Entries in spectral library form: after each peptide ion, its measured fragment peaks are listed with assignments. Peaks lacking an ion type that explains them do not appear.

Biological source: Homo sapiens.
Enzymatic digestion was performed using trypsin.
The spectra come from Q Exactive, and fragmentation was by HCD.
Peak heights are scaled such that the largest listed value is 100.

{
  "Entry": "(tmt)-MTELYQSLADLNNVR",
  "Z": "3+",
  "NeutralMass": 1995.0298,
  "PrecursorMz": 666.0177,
  "mz_array": [136.076, 173.129, 175.119, 201.124, 229.093, 230.170, 274.187, 292.130, 300.155, 361.211, 371.203, 388.230, 462.258, 485.248, 502.273, 563.306, 591.301, 598.331, 615.358, 676.390, 686.375, 704.385, 730.384, 801.422, 839.457, 867.449, 914.506, 995.507, 1001.537, 1064.531, 1082.540, 1112.572],
  "intensity_array": [74, 7, 14, 7, 4, 10, 6, 5, 4, 9, 5, 5, 11, 4, 13, 12, 91, 4, 43, 12, 3, 100, 28, 42, 6, 30, 11, 6, 18, 10, 5, 3],
  "annotation": ["Y immonium", "int. SL-CO", "y1", "int. SL", "int. NN", "intact tag", "y2", "int. YQ", "int. LAD", "b1", "y3-NH3", "y3", "b2", "y4-NH3", "y4", "a3", "b3", "y5-NH3", "y5", "a4", "b4-H2O", "b4", "y6", "y7", "a5", "b5", "y8", "b6", "y9", "b7-H2O", "b7", "y10-NH3"]
}
How sure: confident

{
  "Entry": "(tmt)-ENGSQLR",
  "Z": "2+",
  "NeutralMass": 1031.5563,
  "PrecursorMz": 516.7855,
  "mz_array": [158.092, 175.119, 230.170, 271.176, 288.203, 331.217, 359.212, 473.256, 507.782, 508.276, 530.275, 589.316, 599.297, 617.307, 657.334, 674.357, 717.372, 727.354, 745.367],
  "intensity_array": [29, 100, 83, 9, 7, 17, 17, 9, 8, 5, 33, 16, 24, 52, 5, 30, 22, 6, 54],
  "annotation": ["y1-NH3", "y1", "intact tag", "y2-NH3", "y2", "a1", "b1", "b2", "prec-H2O^2+", "prec-NH3^2+", "b3", "a4", "b4-H2O", "b4", "y6-NH3", "y6", "a5", "b5-H2O", "b5"]
}
How sure: confident

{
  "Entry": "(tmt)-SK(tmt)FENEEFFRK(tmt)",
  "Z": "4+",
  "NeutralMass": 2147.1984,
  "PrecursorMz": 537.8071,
  "mz_array": [120.081, 230.170, 376.275, 411.268, 413.762, 475.789, 478.282, 478.781, 515.349, 532.809, 597.330, 661.852, 662.417, 809.484],
  "intensity_array": [30, 100, 35, 5, 16, 21, 10, 10, 12, 23, 29, 32, 17, 4],
  "annotation": ["F immonium", "intact tag", "y1", "b3^2+", "y4^2+", "b4^2+", "y5^2+", "y5^2+ iso1", "y2-NH3", "b5^2+", "b6^2+", "b7^2+", "y3-NH3", "y4-NH3"]
}
How sure: confident

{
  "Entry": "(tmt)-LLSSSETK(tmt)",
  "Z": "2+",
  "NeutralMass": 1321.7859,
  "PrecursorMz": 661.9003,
  "mz_array": [230.170, 315.259, 343.254, 376.276, 428.343, 456.338, 477.323, 543.370, 588.355, 602.405, 606.366, 630.403, 652.894, 693.400, 717.434, 780.434, 818.479, 846.478, 867.462, 947.524, 980.547],
  "intensity_array": [100, 26, 52, 20, 4, 30, 25, 17, 2, 3, 8, 8, 12, 12, 6, 12, 4, 14, 27, 3, 31],
  "annotation": ["intact tag", "a1", "b1", "y1", "a2", "b2", "y2", "b3", "y3-H2O", "a4", "y3", "b4", "prec-H2O^2+", "y4", "b5", "y5", "a6", "b6", "y6", "b7", "y7"]
}
How sure: confident

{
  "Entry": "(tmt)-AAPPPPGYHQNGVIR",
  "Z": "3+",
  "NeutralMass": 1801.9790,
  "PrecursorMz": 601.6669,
  "mz_array": [136.076, 175.119, 230.170, 271.176, 273.212, 301.207, 344.249, 372.244, 412.230, 444.293, 446.239, 469.297, 541.309, 558.336, 570.799, 609.301, 619.322, 669.368, 686.394, 817.479, 823.454, 980.539, 986.519, 1043.535, 1123.565, 1140.590, 1237.641],
  "intensity_array": [4, 7, 12, 2, 3, 9, 6, 100, 3, 3, 3, 13, 2, 8, 4, 3, 4, 5, 12, 3, 7, 3, 3, 9, 3, 24, 10],
  "annotation": ["Y immonium", "y1", "intact tag", "y2-NH3", "a1", "b1", "a2", "b2", "y7^2+", "y4", "int. PPPPG", "b3", "y5-NH3", "y5", "y10^2+", "int. PPPPGY", "y11^2+", "y6-NH3", "y6", "b7", "y7", "b8", "y8", "y9", "y10-NH3", "y10", "y11"]
}
How sure: confident

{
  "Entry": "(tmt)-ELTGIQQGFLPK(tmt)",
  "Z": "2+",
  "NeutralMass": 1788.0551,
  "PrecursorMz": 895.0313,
  "mz_array": [120.081, 230.170, 331.217, 359.213, 376.275, 444.301, 472.296, 473.328, 573.345, 586.412, 630.365, 715.457, 743.449, 790.505, 871.507, 999.568, 1056.588, 1175.665, 1203.655, 1316.738, 1317.762],
  "intensity_array": [6, 61, 9, 27, 22, 5, 17, 100, 15, 9, 30, 9, 24, 10, 17, 8, 15, 10, 22, 11, 6],
  "annotation": ["F immonium", "intact tag", "a1", "b1", "y1", "a2", "b2", "y2", "b3", "y3", "b4", "a5", "b5", "y5", "b6", "b7", "b8", "a9", "b9", "b10", "y10"]
}
How sure: confident